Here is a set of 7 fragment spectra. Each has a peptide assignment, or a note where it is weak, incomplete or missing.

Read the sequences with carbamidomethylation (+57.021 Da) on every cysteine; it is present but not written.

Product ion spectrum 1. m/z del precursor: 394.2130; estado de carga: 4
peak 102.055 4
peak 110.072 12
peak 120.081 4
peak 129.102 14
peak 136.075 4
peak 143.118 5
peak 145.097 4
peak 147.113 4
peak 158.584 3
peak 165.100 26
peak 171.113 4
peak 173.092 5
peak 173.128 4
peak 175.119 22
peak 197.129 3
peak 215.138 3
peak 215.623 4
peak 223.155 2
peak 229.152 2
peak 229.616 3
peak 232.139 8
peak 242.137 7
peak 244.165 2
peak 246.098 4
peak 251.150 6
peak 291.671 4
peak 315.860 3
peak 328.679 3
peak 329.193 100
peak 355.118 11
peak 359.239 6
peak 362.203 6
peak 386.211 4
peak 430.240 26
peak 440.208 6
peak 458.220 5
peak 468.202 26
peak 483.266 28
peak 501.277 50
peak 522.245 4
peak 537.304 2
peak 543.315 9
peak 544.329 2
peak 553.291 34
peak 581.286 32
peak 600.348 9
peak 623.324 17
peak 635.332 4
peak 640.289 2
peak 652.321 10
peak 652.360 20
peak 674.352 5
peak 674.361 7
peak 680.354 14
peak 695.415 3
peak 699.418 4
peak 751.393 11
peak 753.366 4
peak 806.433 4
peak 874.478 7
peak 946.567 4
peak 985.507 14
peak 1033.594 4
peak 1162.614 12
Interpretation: LRMGCEIVIATPGR as its M+1 isotope (confidence 0.90)
Peak assignments:
102.055,immonium E
145.097,internal-AT-CO
165.100,y3²⁺
173.092,internal-AT
175.119,y1
215.623,y4²⁺
232.139,y2
242.137,y5-H2O²⁺
329.193,y3
430.240,y4
483.266,y5-H2O
501.277,y5
652.321,y12²⁺
695.415,y7-H2O

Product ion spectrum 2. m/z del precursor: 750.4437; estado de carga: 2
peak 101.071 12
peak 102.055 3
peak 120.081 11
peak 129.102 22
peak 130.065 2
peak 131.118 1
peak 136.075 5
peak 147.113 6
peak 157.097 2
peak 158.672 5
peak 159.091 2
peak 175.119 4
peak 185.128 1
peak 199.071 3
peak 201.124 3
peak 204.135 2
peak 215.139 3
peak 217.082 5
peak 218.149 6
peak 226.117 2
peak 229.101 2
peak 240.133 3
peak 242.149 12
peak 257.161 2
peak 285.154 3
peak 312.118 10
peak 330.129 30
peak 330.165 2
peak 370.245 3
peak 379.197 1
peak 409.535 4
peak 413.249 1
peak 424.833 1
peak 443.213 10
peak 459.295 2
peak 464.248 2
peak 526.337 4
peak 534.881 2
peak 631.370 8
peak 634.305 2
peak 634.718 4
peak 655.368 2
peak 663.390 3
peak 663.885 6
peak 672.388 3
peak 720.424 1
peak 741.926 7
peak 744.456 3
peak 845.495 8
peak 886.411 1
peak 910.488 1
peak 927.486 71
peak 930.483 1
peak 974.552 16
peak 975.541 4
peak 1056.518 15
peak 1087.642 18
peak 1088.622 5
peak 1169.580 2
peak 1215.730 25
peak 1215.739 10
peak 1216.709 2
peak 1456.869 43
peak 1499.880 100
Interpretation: [+43.0058]-LQKLETLTALQAK (confidence 0.90)
Peak assignments:
101.071,immonium Q
102.055,immonium E
129.102,a1
147.113,y1
157.097,b1
201.124,y2-NH3
218.149,y2
257.161,a2
285.154,b2
370.245,internal-QKL
413.249,b3
459.295,y4
526.337,b4
631.370,y6
655.368,b5
663.390,y12-H2O²⁺
663.885,y12-NH3²⁺
672.388,y12²⁺
741.926,parent-NH3²⁺
744.456,y7
845.495,y8
974.552,y9
1087.642,y10
1215.730,y11
1499.880,parent

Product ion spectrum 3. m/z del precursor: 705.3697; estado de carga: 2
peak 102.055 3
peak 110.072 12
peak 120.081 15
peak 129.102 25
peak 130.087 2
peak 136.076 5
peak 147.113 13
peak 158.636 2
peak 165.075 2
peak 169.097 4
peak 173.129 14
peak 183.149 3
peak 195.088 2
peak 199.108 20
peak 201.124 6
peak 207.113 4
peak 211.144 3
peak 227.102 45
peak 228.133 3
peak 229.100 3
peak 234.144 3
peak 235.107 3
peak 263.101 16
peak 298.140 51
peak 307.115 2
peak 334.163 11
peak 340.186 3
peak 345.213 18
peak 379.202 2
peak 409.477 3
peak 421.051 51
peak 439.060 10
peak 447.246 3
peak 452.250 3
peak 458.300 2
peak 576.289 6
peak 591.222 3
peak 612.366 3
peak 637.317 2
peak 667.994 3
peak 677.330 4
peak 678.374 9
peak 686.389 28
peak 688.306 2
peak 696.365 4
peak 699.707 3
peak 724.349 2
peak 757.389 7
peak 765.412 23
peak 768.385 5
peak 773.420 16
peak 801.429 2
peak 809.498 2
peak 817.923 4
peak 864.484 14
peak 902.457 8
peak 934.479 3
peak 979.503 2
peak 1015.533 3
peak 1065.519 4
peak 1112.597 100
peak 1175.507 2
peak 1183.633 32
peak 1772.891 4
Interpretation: PEAPLESPPFPTK (confidence 0.99)
Peak assignments:
102.055,immonium E
120.081,immonium F
129.102,y1-H2O
130.087,y1-NH3
147.113,y1
169.097,internal-AP
183.149,internal-PL-CO
199.108,a2
211.144,internal-PL
227.102,b2
298.140,b3
340.186,internal-PLE
345.213,y3
637.317,b6
686.389,y6
696.365,parent-H2O²⁺
724.349,b7
773.420,y7
902.457,y8
1015.533,y9
1065.519,b10
1112.597,y10
1183.633,y11

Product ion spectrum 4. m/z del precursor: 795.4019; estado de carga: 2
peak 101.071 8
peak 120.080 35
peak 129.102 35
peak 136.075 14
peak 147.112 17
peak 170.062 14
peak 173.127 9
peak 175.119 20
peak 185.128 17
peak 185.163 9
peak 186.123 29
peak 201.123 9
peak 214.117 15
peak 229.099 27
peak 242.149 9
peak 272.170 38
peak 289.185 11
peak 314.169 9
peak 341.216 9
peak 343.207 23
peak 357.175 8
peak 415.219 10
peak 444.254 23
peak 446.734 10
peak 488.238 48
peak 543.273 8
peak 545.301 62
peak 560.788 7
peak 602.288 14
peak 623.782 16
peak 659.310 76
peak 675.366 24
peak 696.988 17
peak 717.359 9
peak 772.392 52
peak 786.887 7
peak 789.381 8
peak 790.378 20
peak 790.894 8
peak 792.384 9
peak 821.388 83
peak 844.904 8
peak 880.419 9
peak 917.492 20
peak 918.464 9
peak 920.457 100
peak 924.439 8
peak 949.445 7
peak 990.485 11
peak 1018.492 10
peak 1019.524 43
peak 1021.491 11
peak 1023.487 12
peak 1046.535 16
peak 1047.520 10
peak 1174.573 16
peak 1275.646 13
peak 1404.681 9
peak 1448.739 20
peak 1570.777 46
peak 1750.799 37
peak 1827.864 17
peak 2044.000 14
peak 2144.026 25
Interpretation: LAETQEEISAEVAAK as its M+1 isotope (confidence 0.90)
Peak assignments:
101.071,immonium Q
129.102,y1-H2O
147.112,y1
185.128,b2
201.123,y2-NH3
289.185,y3
314.169,b3
415.219,b4
543.273,b5
675.366,y7
917.492,y9
1046.535,y10
1275.646,y12
1404.681,y13

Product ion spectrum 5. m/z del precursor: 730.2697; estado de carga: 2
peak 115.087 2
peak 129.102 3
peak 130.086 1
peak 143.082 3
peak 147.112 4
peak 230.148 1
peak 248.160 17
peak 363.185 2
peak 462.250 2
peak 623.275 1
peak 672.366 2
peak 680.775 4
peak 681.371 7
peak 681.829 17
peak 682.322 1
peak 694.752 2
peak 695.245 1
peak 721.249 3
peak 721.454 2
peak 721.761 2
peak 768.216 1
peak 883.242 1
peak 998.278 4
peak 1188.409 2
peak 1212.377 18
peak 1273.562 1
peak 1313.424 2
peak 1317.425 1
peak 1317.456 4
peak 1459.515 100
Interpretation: AAEDDEDDDVDTK, carrying a sodium ion in place of a proton (+21.982 Da) at an undetermined site (confidence 0.90)
Peak assignments:
115.087,a2
129.102,y1-H2O
130.086,y1-NH3
143.082,b2
147.112,y1
230.148,y2-H2O
248.160,y2
363.185,y3
462.250,y4
694.752,y12²⁺
721.761,parent-NH3²⁺
768.216,b7
883.242,b8
998.278,b9
1188.409,y10
1212.377,b11
1313.424,b12
1317.456,y11

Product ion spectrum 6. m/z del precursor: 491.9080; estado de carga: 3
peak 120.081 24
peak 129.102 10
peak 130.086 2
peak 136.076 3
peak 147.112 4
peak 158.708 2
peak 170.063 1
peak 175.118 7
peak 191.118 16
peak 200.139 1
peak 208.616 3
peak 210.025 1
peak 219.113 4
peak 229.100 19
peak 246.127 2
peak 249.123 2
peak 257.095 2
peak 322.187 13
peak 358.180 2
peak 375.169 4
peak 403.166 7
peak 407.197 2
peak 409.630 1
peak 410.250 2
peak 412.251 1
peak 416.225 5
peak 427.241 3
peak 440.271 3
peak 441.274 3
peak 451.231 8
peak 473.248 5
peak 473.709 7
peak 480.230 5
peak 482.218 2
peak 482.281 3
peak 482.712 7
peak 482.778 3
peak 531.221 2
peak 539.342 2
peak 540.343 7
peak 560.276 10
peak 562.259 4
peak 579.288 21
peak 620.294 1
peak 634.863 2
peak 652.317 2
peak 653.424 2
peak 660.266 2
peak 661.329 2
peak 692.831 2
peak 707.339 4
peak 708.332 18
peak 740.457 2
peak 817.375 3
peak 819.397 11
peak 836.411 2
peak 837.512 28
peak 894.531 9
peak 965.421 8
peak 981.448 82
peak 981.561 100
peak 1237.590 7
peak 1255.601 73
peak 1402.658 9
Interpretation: AFSSR[+14.0157]SYTSGPGSR (confidence 0.85) / something unlisted (confidence 0.15)
Peak assignments:
120.081,immonium F
136.076,immonium Y
175.118,y1
191.118,a2
208.616,y4²⁺
219.113,b2
375.169,b4-H2O
407.197,b7²⁺
416.225,y4
473.248,y5
560.276,y6
661.329,y7
692.831,y13-H2O²⁺
1237.590,y12-H2O
1255.601,y12
1402.658,y13

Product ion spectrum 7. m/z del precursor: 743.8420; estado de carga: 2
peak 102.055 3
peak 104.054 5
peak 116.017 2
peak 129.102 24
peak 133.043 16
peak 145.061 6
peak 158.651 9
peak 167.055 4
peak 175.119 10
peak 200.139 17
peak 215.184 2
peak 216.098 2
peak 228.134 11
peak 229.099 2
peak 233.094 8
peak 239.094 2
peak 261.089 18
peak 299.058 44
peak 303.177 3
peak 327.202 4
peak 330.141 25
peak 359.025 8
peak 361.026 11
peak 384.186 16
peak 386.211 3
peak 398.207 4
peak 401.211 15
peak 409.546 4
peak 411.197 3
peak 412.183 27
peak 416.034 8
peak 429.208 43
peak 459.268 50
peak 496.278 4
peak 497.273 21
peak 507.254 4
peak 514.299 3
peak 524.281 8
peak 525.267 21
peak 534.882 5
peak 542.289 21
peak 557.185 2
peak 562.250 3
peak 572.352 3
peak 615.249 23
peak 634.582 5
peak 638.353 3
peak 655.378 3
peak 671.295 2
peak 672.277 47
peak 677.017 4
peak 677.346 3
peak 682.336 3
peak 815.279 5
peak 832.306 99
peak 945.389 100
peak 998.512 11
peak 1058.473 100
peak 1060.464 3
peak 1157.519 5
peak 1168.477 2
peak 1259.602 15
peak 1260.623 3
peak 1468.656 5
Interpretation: SGANVLICGPN[-17.0265]GCGK (confidence 0.70) / something unlisted (confidence 0.30)
Peak assignments:
129.102,y1-H2O
133.043,immonium C(cam)
145.061,b2
216.098,b3
327.202,internal-NVL
330.141,b4
401.211,a5
411.197,b5-H2O
412.183,b5-NH3
429.208,b5
514.299,a6
524.281,b6-H2O
525.267,b6-NH3
542.289,b6
615.249,y6
638.353,b7-NH3
655.378,b7
672.277,y7
815.279,y8-NH3
832.306,y8
945.389,y9
1058.473,y10

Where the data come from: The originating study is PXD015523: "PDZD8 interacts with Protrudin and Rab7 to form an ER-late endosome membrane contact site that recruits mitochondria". Species sampled: Homo sapiens. The proteins underwent trypsin digestion. Instrument: Q Exactive Plus. Charge deconvolution was applied to those fragments whose charge was readable.